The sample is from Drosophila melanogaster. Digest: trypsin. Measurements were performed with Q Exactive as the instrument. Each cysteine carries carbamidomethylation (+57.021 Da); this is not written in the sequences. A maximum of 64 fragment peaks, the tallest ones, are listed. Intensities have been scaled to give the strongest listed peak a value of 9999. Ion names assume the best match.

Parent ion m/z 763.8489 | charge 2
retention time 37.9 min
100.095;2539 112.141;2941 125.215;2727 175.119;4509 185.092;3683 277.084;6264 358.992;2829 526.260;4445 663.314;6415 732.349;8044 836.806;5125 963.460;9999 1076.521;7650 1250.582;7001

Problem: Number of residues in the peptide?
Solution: It contains 13 residues.

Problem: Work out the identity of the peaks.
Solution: y1 +R = 175.119; y4 +TSY = 526.260; y5 +H = 663.314; y8 +SNV = 963.460; b2 +M(+15.99)E = 277.084

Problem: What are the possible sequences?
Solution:
#1 M(+15.99)ESSLSNVHTSYR | probable, 90%

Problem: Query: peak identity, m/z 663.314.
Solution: m/z 663.314 corresponds to y5, i.e. the last 5 residues (HTSYR), charge 1+.